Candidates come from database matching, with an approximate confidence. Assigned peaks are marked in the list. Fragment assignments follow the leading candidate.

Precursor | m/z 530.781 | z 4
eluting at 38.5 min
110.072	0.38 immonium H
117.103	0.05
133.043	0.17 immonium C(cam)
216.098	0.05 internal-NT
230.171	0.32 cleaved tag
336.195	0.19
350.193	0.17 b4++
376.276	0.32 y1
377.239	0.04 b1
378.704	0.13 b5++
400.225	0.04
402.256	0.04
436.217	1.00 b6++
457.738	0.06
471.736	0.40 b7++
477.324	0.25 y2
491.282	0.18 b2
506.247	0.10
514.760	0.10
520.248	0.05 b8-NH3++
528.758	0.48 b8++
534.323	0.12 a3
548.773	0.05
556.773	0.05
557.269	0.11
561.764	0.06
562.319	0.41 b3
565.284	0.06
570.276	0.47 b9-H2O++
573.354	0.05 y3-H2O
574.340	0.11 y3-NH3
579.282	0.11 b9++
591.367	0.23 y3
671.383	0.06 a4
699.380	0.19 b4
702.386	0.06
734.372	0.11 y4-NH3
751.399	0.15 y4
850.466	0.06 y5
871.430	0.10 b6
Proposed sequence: (tmt)-FNAHGDANTIVC(cam)NTK(tmt)
Certainty: secure, 99%
Chemical formula: C85[13C]8H148N24[15N]2O28S | Calculated monoisotopic mass: 2119.0886 Da | Bonds covered: 14 of 14 | Protein match: Galectin-1 (Lgals1, P16045) | Position in protein: 50-64 | Residues whose order the peaks leave open: none

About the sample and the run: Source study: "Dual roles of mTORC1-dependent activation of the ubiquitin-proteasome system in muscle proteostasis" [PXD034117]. Sample: Mus musculus. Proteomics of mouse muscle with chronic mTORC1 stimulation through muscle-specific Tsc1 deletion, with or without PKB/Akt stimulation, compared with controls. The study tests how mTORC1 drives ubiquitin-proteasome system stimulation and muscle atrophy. Recorded for this sample: material: skeletal muscle. Protease used: trypsin. MS/MS acquired on Q Exactive HF.